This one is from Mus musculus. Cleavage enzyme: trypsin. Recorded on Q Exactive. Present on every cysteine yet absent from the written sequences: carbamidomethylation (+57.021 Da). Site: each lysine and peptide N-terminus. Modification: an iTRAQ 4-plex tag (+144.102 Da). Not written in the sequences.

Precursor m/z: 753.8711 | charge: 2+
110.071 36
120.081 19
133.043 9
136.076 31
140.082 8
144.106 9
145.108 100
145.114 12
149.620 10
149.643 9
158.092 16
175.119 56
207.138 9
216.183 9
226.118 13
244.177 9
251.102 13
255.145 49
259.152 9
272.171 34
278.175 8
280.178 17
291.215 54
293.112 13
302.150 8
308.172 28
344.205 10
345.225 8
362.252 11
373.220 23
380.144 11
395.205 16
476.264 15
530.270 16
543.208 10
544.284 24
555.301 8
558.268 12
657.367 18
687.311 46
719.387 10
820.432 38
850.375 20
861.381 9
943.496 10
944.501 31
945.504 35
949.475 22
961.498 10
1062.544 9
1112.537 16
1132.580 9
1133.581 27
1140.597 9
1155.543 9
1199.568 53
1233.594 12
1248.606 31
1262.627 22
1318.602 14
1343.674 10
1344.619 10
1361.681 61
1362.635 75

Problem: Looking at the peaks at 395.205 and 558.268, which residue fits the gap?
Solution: The gap comes to 163.063. The residue that fits is tyrosine (Y), residue mass 163.063.

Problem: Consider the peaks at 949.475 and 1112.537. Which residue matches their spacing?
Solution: The gap comes to 163.062. The residue that fits is tyrosine (Y), residue mass 163.063.

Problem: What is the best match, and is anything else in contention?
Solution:
1. YSYEYLGNTPR - secure, 99%

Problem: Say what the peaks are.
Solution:
whole tag	145.108
y(1)	175.119
y(10)	1199.568
y(2)-NH3	255.145
b(4)	687.311
y(7)	820.432
y(2)	272.171
immonium Y	136.076
b(1)	308.172
y(5)	544.284
y(3)	373.220
y(8)	949.475
b(5)	850.375
y(6)	657.367
a(1)	280.178
y(9)	1112.537
b(2)	395.205
a(3)	530.270
y(1)-NH3	158.092
b(3)	558.268
internal-SYE	380.144
internal-SYEY	543.208

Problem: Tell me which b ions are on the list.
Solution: b1, b2, b3, b4 and b5.